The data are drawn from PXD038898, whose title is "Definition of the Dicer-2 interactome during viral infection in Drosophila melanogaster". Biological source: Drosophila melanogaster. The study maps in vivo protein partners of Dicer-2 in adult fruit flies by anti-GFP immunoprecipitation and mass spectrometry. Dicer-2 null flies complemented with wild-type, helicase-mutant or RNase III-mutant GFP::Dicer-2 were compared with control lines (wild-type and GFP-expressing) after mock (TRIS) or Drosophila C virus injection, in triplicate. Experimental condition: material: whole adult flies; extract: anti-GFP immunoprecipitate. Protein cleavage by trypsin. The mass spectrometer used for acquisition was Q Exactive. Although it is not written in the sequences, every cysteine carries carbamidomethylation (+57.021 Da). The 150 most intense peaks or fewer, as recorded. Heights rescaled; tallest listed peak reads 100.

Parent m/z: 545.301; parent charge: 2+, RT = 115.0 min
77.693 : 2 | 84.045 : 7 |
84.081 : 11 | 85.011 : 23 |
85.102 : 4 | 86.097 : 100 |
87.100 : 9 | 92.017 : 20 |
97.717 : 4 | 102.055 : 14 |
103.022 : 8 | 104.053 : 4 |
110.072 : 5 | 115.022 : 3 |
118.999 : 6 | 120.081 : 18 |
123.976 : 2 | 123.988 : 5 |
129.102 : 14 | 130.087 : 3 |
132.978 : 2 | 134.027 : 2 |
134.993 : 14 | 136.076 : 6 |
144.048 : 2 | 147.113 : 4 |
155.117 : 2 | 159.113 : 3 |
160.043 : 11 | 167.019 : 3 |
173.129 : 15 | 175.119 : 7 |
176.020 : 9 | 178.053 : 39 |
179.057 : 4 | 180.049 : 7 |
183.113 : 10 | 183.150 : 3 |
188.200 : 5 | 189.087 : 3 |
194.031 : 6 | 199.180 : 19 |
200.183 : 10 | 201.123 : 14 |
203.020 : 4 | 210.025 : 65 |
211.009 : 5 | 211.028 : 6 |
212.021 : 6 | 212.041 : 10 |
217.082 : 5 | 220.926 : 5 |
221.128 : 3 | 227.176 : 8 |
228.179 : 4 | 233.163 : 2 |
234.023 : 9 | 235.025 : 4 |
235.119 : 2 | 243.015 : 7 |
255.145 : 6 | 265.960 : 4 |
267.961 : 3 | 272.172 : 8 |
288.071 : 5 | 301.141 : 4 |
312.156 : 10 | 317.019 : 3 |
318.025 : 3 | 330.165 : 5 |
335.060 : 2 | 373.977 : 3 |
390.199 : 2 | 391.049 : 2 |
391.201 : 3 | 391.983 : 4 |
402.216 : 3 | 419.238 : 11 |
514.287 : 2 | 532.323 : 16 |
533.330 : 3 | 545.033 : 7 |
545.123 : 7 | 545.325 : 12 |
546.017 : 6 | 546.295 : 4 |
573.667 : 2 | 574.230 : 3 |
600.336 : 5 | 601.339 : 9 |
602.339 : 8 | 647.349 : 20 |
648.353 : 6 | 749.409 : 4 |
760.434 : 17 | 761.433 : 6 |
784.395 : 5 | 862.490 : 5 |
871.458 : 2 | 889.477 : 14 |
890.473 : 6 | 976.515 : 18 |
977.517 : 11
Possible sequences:
* LSELDIFPR	0.99
Modified residues: none | Chemical formula: C50H80N12O15 | Monoisotopic mass: 1088.5866 Da | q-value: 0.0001 | Species: Drosophila melanogaster | Neutral mass: 1088.587 Da | Stretches of unproven order: none
Marked peaks:
| m/z | ion |
|---|---|
| 86.097 | imm(L/I) |
| 647.349 | y5 |
| 976.515 | y8 |
| 120.081 | imm(F) |
| 760.434 | y6 |
| 532.323 | y4 |
| 173.129 | a2 |
| 889.477 | y7 |
| 102.055 | imm(E) |
| 201.123 | b2 |
| 419.238 | y3 |
| 977.517 | y8 13C |
| 312.156 | b3-18 |
| 183.113 | b2-18 |
| 87.100 | imm(L/I) 13C |
| 272.172 | y2 |
| 175.119 | y1 |
| 84.045 | imm(E-18) |
| 890.473 | y7 13C |
| 255.145 | y2-17 |
| 761.433 | y6 13C |
| 648.353 | y5 13C |
| 330.165 | b3 |
| 533.330 | y4 13C |
| 402.216 | y3-17 |
| 871.458 | y7-18 |